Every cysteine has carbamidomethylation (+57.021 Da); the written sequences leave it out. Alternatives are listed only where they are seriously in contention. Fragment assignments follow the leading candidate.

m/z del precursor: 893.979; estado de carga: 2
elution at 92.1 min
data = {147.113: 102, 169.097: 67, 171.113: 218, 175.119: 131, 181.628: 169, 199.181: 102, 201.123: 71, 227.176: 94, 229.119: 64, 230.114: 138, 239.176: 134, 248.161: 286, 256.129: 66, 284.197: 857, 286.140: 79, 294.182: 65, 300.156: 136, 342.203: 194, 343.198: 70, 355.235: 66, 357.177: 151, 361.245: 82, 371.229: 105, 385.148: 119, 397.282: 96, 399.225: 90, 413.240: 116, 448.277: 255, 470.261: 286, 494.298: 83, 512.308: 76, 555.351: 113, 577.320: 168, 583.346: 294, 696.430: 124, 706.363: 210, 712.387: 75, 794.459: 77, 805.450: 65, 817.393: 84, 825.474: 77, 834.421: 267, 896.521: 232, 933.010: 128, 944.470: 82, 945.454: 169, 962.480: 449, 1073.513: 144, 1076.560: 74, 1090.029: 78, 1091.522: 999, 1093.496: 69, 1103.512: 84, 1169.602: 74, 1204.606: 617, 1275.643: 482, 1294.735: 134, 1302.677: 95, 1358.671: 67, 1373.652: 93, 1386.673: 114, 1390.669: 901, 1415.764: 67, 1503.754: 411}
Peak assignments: y1 +K 147.11 | y2 +T 248.16 | y3 +I 361.25 | y4 +S 448.28 | y5 +E 577.32 | y6 +E 706.36 | y7 +Q 834.42 | y8 +Q 962.48 | y9 +E 1091.52 | y10 +L 1204.61 | y11 +A 1275.64 | y12 +D 1390.67 | y13 +L 1503.75 | b2 +GI 171.11 | b3 +I 284.20 | b4 +L 397.28 | b5 +D 512.31 | b6 +A 583.35 | b7 +L 696.43 | b8 +E 825.47 | y7-NH3 817.39 | y8-H2O 944.47 | y8-NH3 945.45 | y9-H2O 1073.51 | y12-NH3 1373.65 | b5-H2O 494.30 | a6 555.35 | int. II-CO 199.18 | int. SI 201.12 | int. II 227.18 | int. LD 229.12 | int. LDA 300.16 | int. ILD 342.20 | int. ILDA 413.24
Best match: GIILDALEQQEESITK
P(correct): 0.99
Cleavages seen: 14 of 15; Protein: PRA1 family protein (Arl6ip5, G3GS61); Location: 163-178; Species: Cricetulus griseus; Precursor neutral mass: 1785.943 Da

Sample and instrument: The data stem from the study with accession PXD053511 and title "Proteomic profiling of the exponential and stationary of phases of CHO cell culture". This sample is of Cricetulus griseus origin. Cells treated briefly with cycloheximide, pelleted, RIPA lysis with sonication, semi-automated SP3 tryptic digestion; nano-LC C18 (50 cm PepMap) 140 min gradient, Orbitrap Eclipse positive-mode DDA with HCD, Orbitrap MS2. Experimental condition: strain: CHO-K1GS (non-antibody producing); material: cell pellet; medium: CD FortiCHO with 4 mM L-glutamine; treatment: cycloheximide before harvest; dose: 100 µg/ml for 5 min; time: 96 h (exponential phase). Proteolysis was carried out with trypsin. Spectra were recorded on Orbitrap Eclipse using HCD fragmentation.